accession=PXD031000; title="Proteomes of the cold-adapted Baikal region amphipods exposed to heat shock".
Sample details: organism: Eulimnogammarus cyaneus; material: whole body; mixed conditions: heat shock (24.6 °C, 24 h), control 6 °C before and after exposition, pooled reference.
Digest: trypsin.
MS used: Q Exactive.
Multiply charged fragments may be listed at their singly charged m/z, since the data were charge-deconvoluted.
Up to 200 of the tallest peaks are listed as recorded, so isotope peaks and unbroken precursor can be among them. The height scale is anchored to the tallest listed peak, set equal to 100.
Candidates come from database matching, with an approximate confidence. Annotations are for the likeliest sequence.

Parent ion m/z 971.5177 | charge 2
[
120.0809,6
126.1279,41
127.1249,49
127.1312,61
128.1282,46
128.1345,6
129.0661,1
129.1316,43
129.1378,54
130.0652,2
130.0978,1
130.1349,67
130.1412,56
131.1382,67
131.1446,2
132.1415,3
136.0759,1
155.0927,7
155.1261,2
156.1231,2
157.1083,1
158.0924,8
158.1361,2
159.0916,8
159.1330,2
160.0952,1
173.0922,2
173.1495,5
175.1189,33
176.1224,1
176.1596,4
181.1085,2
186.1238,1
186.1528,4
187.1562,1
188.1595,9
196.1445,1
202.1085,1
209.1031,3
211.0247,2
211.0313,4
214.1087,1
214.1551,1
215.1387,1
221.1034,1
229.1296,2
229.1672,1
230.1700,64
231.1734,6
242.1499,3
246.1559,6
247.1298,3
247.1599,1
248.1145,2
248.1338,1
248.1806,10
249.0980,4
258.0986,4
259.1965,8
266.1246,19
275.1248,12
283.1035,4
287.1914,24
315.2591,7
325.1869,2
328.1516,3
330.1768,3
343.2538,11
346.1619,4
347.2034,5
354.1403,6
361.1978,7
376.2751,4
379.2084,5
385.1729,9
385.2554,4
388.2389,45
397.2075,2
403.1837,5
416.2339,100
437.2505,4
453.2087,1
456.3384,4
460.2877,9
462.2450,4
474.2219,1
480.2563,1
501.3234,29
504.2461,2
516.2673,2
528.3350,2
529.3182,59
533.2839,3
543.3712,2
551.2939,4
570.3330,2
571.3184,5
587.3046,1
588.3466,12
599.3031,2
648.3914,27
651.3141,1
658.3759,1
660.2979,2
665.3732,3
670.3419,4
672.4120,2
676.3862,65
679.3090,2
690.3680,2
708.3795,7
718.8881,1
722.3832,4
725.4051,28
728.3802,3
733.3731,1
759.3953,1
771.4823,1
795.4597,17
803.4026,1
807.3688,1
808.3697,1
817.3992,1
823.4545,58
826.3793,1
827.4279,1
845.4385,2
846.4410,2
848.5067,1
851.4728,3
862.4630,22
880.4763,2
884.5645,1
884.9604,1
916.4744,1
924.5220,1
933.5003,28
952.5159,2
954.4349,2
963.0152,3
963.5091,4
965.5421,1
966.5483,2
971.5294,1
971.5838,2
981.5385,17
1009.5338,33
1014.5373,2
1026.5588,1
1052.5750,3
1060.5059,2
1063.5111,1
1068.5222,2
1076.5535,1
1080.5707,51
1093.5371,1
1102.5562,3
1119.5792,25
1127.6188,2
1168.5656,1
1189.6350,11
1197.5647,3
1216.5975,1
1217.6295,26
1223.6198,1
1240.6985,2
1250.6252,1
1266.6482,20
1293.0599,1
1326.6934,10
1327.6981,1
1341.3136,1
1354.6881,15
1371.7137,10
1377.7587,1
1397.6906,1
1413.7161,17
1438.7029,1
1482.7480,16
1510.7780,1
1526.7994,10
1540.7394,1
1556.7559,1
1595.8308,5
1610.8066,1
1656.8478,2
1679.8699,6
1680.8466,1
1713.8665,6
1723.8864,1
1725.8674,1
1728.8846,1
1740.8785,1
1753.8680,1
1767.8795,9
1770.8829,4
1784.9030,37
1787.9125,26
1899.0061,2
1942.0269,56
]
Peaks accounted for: 175.1189 = y1, 246.1559 = y2, 347.2034 = y3, 460.2877 = y4, 588.3466 = y5, 725.4051 = y6, 862.4630 = y7, 933.5003 = y8, 1119.5792 = y9, 1266.6482 = y10, 1413.7161 = y11, 1526.7994 = y12, 287.1914 = b1, 416.2339 = b2, 529.3182 = b3, 676.3862 = b4, 823.4545 = b5, 1009.5338 = b6, 1080.5707 = b7, 1217.6295 = b8, 1354.6881 = b9, 1482.7480 = b10, 1595.8308 = b11, 157.1083 = y1-H2O, 158.0924 = y1-NH3, 229.1296 = y2-NH3, 330.1768 = y3-NH3, 570.3330 = y5-H2O, 571.3184 = y5-NH3, 708.3795 = y6-NH3, 845.4385 = y7-NH3, 916.4744 = y8-NH3, 1102.5562 = y9-NH3, 551.2939 = y9-H2O 2+, 658.3759 = b4-H2O, 259.1965 = a1, 388.2389 = a2, 501.3234 = a3, 648.3914 = a4, 795.4597 = a5, 981.5385 = a6, 1052.5750 = a7, 1189.6350 = a8, 1326.6934 = a9, 1942.0269 = precursor, 173.0922 = internal TA, 181.1085 = internal AH-CO, 209.1031 = internal AH, 214.1551 = internal QL-CO, 215.1387 = internal LT, 242.1499 = internal QL, 247.1298 = internal HH-CO, 266.1246 = internal HQ, 275.1248 = internal HH, 346.1619 = internal AHH, 379.2084 = internal HQL, 403.1837 = internal HHQ, 474.2219 = internal AHHQ, 480.2563 = internal HQLT, 516.2673 = internal HHQL, 120.0809 = imm(F), 159.0916 = imm(W), 230.1700 = tag ion, 126.1279 = reporter ion, 127.1249 = reporter ion, 127.1312 = reporter ion, 128.1282 = reporter ion, 128.1345 = reporter ion, 129.1316 = reporter ion, 129.1378 = reporter ion, 130.1349 = reporter ion, 130.1412 = reporter ion, 131.1382 = reporter ion, 131.1446 = reporter ion, 132.1415 = reporter ion isotope, 160.0952 = imm(W) isotope, 176.1224 = y1 isotope, 231.1734 = tag ion isotope, 247.1599 = y2 isotope, 248.1338 = internal HH-CO isotope, 1327.6981 = a9 isotope
ID: [TMT6plex]-GELFFWAHHQLTAR
Estimated confidence: 99%
Molecular formula: C89[13C]4H133N24[15N]O21; Share of listed intensity explained: 82%; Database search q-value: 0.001; Measured neutral mass: 1941.021 Da; Stretches of unproven order: none